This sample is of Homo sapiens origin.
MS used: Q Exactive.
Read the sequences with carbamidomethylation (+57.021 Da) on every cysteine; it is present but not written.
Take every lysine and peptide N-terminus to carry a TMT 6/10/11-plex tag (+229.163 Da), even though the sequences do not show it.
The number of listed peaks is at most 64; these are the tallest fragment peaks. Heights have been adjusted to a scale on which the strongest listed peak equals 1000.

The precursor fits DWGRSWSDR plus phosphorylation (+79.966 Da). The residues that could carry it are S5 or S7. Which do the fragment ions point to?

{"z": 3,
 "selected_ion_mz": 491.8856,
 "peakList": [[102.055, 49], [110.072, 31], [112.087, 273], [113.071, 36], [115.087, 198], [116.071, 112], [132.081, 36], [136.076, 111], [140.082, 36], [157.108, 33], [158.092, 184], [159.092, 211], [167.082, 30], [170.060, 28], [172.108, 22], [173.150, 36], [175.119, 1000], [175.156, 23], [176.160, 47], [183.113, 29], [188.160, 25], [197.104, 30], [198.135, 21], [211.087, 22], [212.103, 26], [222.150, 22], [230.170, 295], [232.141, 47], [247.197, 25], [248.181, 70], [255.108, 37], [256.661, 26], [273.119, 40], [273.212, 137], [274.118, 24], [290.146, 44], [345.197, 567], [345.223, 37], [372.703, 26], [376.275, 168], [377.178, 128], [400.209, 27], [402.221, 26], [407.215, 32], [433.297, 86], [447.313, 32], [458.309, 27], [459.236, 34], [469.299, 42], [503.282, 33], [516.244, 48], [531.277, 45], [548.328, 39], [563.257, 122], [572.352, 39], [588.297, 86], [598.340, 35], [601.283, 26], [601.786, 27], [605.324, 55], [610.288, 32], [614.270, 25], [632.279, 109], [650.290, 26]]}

The site is S5: DWGRS(+79.97)WSDR. S5 accounts for y(3) at 377.178 and y(4) at 563.257, which S7 cannot do.

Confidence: near certain
Peak assignments:
175.119 → y(1)
290.146 → y(2)
377.178 → y(3)
563.257 → y(4)
345.197 → b(1)
531.277 → b(2)
588.297 → b(3)
372.703 → b(4)(2+)
157.108 → y(1)-18
158.092 → y(1)-17
273.119 → y(2)-17
632.279 → y(5)-98
516.244 → y(8)-98(2+)
407.215 → b(5)-98(2+)
601.283 → b(8)-98(2+)
503.282 → a(2)
274.118 → int(WS)
400.209 → int(WGR)
112.087 → R-17 immonium
159.092 → W immonium
230.170 → intact tag
601.786 → b(8)-98(2+) 13C